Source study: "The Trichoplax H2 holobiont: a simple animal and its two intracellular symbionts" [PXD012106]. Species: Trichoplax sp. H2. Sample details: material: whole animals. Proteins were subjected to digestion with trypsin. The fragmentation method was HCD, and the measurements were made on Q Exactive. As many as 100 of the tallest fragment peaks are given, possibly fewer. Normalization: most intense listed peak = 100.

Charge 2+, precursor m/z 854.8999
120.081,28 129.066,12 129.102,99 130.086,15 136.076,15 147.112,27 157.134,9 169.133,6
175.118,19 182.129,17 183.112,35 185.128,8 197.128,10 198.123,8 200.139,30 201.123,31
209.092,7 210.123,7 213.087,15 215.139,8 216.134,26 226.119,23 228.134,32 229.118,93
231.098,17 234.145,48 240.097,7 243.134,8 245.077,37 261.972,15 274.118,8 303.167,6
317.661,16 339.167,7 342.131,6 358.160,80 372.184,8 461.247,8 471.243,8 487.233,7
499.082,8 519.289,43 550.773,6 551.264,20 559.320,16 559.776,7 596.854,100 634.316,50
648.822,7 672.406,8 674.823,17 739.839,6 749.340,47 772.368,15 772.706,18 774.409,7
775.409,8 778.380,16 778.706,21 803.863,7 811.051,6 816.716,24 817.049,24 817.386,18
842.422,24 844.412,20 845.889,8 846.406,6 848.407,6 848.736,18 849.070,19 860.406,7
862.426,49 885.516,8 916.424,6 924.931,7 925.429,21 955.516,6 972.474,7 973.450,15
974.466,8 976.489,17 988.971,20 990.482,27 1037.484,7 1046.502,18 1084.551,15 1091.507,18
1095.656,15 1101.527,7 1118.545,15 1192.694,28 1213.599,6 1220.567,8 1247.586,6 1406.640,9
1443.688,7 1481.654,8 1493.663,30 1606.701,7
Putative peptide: SKSWEDAMEAITGQR [fairly high, 90%]
Chemical formula: C71H113N21O26S; Intensity explained: 9%; Cleavages seen: 9 of 14; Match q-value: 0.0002; Stretches of unproven order: S1-K2, A7-M8, E9-I11, T12-G13
Annotated peaks:
- y1, 175.118
- b2-H2O, 198.123
- b2, 216.134
- b3, 303.167
- y4, 461.247
- b4-H2O, 471.243
- y7, 774.409
- p-H2O²⁺, 845.889
- y9, 976.489
- y10, 1091.507
- y11, 1220.567
- b13, 1406.640
- y13, 1493.663
Apparently also in the isolation window: IDELNKEIEETEQQLDDRESK (3+), giving y1 147.112, b2 229.118, y2 234.145, b3 358.160, y4 519.289, y5 634.316, y6 749.340, b7 842.422, y7 862.426, y8 990.482, b9 1084.551, y9 1118.545, b10 1213.599, y10 1247.586, b12 1443.688